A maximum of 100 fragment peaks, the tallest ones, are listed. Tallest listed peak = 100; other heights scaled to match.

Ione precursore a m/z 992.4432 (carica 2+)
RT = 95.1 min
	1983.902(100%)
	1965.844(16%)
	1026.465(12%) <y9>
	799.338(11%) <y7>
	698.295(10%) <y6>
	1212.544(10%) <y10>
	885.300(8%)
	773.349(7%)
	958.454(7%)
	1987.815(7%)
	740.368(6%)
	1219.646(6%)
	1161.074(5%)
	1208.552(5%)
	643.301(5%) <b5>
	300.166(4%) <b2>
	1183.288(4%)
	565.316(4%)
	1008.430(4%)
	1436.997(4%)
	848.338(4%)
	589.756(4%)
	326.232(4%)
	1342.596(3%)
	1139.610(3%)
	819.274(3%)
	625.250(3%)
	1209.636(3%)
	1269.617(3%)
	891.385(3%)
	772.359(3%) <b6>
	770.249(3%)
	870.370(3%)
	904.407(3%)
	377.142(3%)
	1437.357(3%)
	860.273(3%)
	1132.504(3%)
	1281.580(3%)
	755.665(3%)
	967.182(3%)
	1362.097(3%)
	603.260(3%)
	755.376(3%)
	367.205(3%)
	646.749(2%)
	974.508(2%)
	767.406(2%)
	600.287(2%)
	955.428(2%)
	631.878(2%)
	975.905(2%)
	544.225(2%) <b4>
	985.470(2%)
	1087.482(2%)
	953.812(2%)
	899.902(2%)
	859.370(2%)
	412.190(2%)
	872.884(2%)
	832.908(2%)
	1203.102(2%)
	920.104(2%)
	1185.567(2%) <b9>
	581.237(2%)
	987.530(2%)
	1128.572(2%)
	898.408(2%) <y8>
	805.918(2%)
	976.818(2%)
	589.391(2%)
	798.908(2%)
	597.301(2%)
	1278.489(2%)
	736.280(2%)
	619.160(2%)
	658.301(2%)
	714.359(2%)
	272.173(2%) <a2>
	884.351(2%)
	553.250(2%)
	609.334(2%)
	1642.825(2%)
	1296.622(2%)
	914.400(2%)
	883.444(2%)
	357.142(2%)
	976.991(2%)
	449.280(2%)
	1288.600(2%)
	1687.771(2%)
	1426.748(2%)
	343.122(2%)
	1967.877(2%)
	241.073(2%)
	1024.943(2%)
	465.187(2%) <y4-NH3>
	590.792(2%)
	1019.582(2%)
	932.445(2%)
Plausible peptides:
- WLEDVEWQVTSEDYGK | 0.90
PTMs: none
Calculated mass: 1982.8898 Da
Error: -9.0 ppm
Bonds covered: 8 of 15
Source protein: Spectrin alpha chain, erythrocytic 1 (SPTA1, P02549)

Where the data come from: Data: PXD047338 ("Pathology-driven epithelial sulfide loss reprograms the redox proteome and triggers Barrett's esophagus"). This sample is of Homo sapiens origin. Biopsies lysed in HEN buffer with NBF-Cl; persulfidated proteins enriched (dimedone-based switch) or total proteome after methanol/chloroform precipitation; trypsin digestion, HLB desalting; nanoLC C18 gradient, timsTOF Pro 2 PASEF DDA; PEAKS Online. The sample: material: esophageal biopsy. Peptides were produced with trypsin as the protease. Mass spectrometer: timsTOF Pro 2.